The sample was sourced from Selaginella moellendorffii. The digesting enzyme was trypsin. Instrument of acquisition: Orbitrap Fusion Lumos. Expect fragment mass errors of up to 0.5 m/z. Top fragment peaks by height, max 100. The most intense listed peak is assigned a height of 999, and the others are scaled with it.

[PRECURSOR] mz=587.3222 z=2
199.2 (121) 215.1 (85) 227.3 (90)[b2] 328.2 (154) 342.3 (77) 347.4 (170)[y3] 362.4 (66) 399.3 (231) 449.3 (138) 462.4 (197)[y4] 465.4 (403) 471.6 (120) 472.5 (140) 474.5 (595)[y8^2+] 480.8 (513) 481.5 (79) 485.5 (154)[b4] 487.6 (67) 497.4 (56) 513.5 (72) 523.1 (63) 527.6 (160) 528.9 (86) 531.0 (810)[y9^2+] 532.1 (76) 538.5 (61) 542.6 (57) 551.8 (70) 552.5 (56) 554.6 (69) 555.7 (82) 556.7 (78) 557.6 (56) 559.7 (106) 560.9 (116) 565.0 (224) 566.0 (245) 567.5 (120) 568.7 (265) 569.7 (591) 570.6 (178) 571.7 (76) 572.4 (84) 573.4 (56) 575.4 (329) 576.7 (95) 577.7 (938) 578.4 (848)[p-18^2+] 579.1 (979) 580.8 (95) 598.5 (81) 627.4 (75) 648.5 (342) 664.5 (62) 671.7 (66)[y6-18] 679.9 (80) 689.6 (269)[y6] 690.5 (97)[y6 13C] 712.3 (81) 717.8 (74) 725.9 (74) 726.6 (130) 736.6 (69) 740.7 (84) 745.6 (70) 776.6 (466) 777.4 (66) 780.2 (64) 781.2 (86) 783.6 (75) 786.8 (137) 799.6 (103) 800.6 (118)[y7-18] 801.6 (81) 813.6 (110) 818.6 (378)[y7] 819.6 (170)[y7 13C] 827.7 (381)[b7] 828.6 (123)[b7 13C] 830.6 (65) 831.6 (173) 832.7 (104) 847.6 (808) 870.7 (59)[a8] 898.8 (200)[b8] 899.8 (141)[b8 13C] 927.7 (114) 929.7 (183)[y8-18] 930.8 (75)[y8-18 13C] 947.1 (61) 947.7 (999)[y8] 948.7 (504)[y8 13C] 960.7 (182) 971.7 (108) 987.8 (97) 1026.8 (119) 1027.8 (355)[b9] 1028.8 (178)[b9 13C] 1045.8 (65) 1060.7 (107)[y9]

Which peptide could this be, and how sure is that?
ILEEVKDAEK [very strong, 99%]

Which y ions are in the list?
y3, y4, y6, y7, y8 and y9.

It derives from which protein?
Photosystem II 11 kDa protein (SELMODRAFT_77713, D8QT53), residues 132 to 141.

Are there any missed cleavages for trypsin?
Uncut after K6; total 1.